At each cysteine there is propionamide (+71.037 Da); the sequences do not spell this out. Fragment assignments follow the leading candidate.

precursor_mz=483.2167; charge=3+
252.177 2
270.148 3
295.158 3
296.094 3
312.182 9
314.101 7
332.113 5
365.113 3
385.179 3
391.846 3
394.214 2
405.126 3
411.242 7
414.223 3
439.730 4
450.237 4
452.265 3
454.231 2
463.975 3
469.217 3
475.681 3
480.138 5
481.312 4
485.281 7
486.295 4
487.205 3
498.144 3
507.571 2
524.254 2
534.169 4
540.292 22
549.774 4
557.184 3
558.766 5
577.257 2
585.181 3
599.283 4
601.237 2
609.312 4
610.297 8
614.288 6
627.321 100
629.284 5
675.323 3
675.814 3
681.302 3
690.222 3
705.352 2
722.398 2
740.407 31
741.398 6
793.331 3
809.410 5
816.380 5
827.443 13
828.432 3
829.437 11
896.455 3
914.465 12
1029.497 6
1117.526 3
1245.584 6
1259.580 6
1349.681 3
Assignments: y2 = 312.182 | b3-H2O = 314.101 | b3 = 332.113 | y3-NH3 = 394.214 | y3 = 411.242 | y7^2+ = 414.223 | b5 = 534.169 | y4 = 540.292 | y10^2+ = 558.766 | y5-H2O = 609.312 | y5-NH3 = 610.297 | y11-H2O^2+ = 614.288 | y5 = 627.321 | b7-H2O = 690.222 | y6-H2O = 722.398 | y6 = 740.407 | y7 = 827.443 | y8-H2O = 896.455 | y8 = 914.465 | y9 = 1029.497 | y11 = 1245.584
Match: SDESDSSLSEVHR [firm, 99%]
Mods: none
Mass error: +4.1 ppm
Backbone bonds with an ion: 10 of 12
Protein: Kinesin-like protein KIF21A (KIF21A, Q7Z4S6)
Taxon: Homo sapiens

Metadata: This sample is of Homo sapiens origin. The sample: material: cerebral cortex; clinical group: chronic traumatic encephalopathy; extract: sarkosyl-insoluble fraction. The peptides come from proteins digested with trypsin. Tandem mass spectra were obtained on timsTOF Pro.